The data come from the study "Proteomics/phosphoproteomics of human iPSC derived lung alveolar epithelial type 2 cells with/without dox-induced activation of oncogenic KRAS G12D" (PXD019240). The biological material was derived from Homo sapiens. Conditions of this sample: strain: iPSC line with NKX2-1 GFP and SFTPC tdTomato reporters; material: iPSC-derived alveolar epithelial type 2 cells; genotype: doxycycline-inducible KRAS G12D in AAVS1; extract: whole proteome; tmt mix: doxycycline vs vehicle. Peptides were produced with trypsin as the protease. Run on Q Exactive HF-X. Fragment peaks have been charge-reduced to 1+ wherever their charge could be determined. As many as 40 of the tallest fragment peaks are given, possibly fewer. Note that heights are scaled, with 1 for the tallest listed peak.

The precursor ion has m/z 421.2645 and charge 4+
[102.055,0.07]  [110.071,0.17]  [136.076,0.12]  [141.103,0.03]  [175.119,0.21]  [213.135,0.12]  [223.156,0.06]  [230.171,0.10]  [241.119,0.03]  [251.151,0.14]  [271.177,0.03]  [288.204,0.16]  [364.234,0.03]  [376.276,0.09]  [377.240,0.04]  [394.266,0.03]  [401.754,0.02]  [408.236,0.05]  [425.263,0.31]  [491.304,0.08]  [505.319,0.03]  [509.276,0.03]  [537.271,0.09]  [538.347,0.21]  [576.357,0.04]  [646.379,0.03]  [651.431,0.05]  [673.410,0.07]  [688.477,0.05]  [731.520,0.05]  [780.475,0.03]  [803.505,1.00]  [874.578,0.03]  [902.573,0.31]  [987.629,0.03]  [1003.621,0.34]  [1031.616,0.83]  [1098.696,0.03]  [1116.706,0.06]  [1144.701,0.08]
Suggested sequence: (+229.16)-TK(+229.16)DVEILHLR
Posterior probability: 99%
Mods: a TMT 6/10/11-plex tag on the N-terminus and a TMT 6/10/11-plex tag on K2
Molecular formula: C70[13C]8H134N18[15N]2O20
Theoretical neutral mass: 1681.0292 Da
Precursor mass error: -0.2 ppm
Matched intensity: 84%
Cleavages seen: 8 of 9
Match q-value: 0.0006
Protein match: Cytospin-A (SPECC1L, Q69YQ0)
Protein's organism: Homo sapiens
Residues whose order the peaks leave open: T1-K2
Explained peaks:
- 102.055: imm(E)
- 110.071: imm(H)
- 175.119: y1
- 213.135: y3(2+)
- 223.156: int LH-28
- 230.171: cleaved tag
- 251.151: int LH
- 271.177: y2-17
- 288.204: y2
- 364.234: int ILH
- 408.236: y3-17
- 425.263: y3
- 538.347: y4
- 651.431: y5
- 688.477: b2
- 780.475: y6
- 803.505: b3
- 874.578: a4
- 902.573: b4
- 1003.621: a5
- 1031.616: b5
- 1116.706: a6
- 1144.701: b6